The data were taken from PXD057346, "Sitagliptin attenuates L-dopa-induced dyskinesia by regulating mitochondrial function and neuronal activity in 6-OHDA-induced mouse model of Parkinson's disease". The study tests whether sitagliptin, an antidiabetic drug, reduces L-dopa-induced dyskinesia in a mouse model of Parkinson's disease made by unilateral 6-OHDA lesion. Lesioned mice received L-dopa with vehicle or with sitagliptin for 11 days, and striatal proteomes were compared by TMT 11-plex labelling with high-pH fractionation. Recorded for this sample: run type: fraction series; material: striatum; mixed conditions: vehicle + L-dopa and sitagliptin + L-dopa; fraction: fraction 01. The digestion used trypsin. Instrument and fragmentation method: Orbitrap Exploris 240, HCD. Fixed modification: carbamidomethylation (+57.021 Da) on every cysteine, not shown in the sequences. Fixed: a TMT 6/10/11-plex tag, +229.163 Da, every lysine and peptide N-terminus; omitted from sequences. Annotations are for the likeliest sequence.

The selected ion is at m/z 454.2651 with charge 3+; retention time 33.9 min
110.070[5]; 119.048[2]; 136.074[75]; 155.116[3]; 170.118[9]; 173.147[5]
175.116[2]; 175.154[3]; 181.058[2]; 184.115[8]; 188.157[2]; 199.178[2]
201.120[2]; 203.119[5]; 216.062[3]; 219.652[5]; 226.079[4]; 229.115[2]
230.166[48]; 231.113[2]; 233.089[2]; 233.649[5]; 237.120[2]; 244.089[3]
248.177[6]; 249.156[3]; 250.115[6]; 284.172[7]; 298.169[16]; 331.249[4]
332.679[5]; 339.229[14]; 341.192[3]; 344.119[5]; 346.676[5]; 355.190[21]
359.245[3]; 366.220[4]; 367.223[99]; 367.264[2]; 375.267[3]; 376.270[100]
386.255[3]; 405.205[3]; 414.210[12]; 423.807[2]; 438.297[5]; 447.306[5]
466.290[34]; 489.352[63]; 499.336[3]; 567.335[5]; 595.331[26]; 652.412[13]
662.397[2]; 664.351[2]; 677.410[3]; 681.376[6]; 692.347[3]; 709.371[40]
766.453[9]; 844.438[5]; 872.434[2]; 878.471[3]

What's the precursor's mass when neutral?
From (m/z − 1.00728) × 3 we get 1359.773 Da.

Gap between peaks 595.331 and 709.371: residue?
The gap comes to 114.040. The residue that fits is asparagine (N), residue mass 114.043.

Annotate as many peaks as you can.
{"110.070": "immonium H", "136.074": "immonium Y", "184.115": "b1++", "201.120": "VE-CO internal", "226.079": "EN-H2O internal", "229.115": "VE internal", "230.166": "tag ion", "233.649": "b2++", "244.089": "EN internal", "298.169": "b3++", "339.229": "a1", "346.676": "b4-NH3++", "355.190": "b4++", "359.245": "y1-NH3", "367.223": "b1", "376.270": "y1", "438.297": "a2", "466.290": "b2", "489.352": "y2", "567.335": "a3", "595.331": "b3", "652.412": "y3", "681.376": "a4", "692.347": "b4-NH3", "709.371": "b4", "766.453": "y4", "844.438": "a5", "872.434": "b5", "878.471": "y5-NH3"}

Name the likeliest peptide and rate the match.
HVENYLK
Chance of being right: 0.99
Lower-ranked matches: none

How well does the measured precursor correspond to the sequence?
Referenced to the computed m/z of 454.2712, the error is -13.3 ppm.

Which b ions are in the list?
b1, b2, b3, b4 and b5.